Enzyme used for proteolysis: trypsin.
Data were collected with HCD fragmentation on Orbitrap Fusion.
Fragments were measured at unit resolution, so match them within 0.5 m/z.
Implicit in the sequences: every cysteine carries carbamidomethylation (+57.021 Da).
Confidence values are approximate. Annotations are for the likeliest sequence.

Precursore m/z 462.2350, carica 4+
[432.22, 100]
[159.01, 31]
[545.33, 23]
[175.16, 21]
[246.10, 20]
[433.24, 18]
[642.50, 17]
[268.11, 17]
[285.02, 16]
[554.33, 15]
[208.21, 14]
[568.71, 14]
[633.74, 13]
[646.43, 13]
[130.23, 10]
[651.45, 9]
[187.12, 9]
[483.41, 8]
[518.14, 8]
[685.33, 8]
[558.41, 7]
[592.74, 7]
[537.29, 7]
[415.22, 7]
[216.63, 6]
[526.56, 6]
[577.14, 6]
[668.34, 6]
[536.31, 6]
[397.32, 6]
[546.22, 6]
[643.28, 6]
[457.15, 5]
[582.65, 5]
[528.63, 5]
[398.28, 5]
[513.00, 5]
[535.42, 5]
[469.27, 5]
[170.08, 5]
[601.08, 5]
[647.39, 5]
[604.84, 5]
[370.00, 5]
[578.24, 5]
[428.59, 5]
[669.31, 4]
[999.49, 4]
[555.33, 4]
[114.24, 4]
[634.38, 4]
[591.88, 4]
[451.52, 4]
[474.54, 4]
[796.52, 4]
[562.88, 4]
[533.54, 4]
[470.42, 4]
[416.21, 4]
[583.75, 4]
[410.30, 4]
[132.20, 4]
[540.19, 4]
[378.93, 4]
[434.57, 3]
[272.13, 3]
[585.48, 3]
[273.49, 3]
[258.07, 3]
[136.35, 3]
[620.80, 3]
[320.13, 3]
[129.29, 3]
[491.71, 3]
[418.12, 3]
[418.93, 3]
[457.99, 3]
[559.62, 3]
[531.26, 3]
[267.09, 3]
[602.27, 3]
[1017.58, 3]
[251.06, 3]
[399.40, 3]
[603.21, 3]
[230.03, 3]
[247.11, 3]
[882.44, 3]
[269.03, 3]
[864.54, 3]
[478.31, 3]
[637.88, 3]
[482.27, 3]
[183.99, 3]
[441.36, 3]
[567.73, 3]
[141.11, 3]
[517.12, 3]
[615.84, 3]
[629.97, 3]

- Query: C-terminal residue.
  Arginine, i.e. R.

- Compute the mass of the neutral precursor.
  1844.911 Da; that is (m/z − 1.00728) times 4.

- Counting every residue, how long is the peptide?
  Length: 15 residues.

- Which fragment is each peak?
  175.16 -> y_1 +R, 246.10 -> y_2 +A, 432.22 -> y_3 +W, 545.33 -> y_4 +I, 646.43 -> y_5 +T, 864.54 -> y_7 +SM, 285.02 -> b_2 +QR, 554.33 -> b_5 +PGD, 668.34 -> b_6 +N, 796.52 -> b_7 +K, 651.45 -> b_11^2+, 268.11 -> b_2-NH3, 642.50 -> b_11-H2O^2+, 159.01 -> immonium W, 433.24 -> y_3 M+1, 546.22 -> y_4 M+1, 555.33 -> b_5 M+1, 647.39 -> y_5 M+1

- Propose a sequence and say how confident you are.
  QRPGDNKWSMTIWAR
Match probability: 99%

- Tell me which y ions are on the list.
  y1, y2, y3, y4, y5 and y7.

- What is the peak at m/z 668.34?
  The identity of the m/z 668.34 peak is b_6: the first 6 residues (QRPGDN), charge 1+.

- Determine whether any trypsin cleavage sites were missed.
  Yes: after K7 (1 in all).